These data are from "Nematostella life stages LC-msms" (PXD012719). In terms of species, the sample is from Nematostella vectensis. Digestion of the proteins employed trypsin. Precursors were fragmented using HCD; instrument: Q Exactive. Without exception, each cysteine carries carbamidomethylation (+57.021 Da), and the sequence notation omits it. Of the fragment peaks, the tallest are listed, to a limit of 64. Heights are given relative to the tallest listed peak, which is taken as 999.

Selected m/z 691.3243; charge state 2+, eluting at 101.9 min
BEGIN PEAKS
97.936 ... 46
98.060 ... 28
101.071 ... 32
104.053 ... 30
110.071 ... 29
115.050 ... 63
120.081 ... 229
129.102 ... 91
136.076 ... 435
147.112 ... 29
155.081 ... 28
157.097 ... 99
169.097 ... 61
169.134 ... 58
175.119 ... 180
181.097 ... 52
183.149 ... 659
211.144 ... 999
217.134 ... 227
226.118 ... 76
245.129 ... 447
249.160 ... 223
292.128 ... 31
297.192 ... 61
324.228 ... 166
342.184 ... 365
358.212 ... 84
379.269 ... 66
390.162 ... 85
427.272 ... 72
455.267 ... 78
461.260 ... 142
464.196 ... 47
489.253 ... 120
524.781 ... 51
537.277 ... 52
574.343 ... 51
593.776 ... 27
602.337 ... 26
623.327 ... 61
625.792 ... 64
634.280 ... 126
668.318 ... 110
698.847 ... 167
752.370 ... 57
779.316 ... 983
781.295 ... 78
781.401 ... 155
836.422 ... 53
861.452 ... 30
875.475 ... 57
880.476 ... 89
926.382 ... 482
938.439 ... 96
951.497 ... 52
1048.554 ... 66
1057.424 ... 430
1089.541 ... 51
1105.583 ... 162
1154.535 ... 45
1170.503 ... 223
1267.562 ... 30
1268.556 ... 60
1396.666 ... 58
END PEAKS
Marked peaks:
104.053 imm M
120.081 imm F
175.119 y1
183.149 a2
211.144 b2
217.134 int(FP-CO)
245.129 int(FP)
324.228 b3
342.184 int(PLM)
390.162 y6++
427.272 a4
455.267 b4
464.196 y3
489.253 int(PLMF)
574.343 a5
602.337 b5
634.280 y10++
779.316 y6
926.382 y7
1057.424 y8
1170.503 y9
1267.562 y10
1268.556 y10 iso1
Hits:
1) IPLMFPSMCER at M+1 (80%)
2) something else (20%)
Neutral mass: 1380.634 Da (M+1 peak)